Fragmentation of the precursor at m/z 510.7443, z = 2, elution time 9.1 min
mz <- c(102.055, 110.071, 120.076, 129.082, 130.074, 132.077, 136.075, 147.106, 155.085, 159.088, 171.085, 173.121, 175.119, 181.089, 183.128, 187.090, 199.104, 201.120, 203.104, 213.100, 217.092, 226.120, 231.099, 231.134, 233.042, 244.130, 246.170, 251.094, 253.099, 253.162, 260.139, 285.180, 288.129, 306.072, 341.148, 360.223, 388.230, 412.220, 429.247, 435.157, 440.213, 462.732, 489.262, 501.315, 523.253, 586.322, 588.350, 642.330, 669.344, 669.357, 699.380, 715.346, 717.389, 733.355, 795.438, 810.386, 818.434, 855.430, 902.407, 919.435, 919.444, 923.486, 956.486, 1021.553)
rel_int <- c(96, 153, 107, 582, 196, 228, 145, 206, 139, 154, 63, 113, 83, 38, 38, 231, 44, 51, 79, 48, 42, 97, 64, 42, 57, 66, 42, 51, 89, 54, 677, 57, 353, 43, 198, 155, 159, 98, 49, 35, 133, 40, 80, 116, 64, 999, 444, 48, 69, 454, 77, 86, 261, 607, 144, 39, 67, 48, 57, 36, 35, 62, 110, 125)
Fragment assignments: y3 at 360.223; y4 at 489.262; y5 at 586.322; y6 at 733.355; y7 at 919.435; b2 at 288.129; y6-CH4SO at 669.357; y6-H2O at 715.346; y7-CH4SO at 855.430; y7-NH3 at 902.407; a2 at 260.139; int. PENV at 440.213; Imm-E at 102.055
Assignment: TWM[+15.9949]PENVK
Certainty: confident
Other possibilities: none close
Modified residues: oxidation on M3
Molecular formula: C45H69N11O14S
Calculated mass: 1019.4746 Da
Mass error: -0.6 ppm
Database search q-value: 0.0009
Observed mass: 1019.474 Da

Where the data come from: Digestion enzyme: trypsin.